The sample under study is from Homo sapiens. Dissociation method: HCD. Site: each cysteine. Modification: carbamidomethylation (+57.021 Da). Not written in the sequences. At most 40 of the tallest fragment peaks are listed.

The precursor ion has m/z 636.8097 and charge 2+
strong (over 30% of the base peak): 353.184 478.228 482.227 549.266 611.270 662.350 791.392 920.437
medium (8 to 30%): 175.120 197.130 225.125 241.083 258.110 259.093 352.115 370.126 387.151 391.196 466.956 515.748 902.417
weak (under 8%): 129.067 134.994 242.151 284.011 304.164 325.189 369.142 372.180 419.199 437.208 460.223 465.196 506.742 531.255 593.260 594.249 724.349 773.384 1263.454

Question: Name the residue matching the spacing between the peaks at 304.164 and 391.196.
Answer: The residue matching the gap of 87.032 is serine (S), residue mass 87.032.

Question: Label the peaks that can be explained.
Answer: 175.120 = y1 +R, 304.164 = y2 +E, 391.196 = y3 +S, 478.228 = y4 +S, 549.266 = y5 +A, 662.350 = y6 +L, 791.392 = y7 +E, 920.437 = y8 +E, 225.125 = b2 +[Gln->pyro-Glu]-QL, 353.184 = b3 +Q, 482.227 = b4 +E, 611.270 = b5 +E, 724.349 = b6 +L, 531.255 = y5-H2O, 773.384 = y7-H2O, 515.748 = y9-H2O^2, 465.196 = b4-NH3, 593.260 = b5-H2O, 594.249 = b5-NH3, 197.130 = a2, 325.189 = a3, 241.083 = EE-H2O internal, 242.151 = LQ internal, 258.110 = QE internal, 259.093 = EE internal, 369.142 = QEE-H2O internal, 372.180 = EEL internal, 387.151 = QEE internal

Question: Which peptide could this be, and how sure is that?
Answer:
* [Gln->pyro-Glu]-QLQEELASSER, 99%

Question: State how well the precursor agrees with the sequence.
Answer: m/z (calc) = 636.8070; error = +4.3 ppm.

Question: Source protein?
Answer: Myosin-10 (MYH10, P35580), residues 1691 to 1701.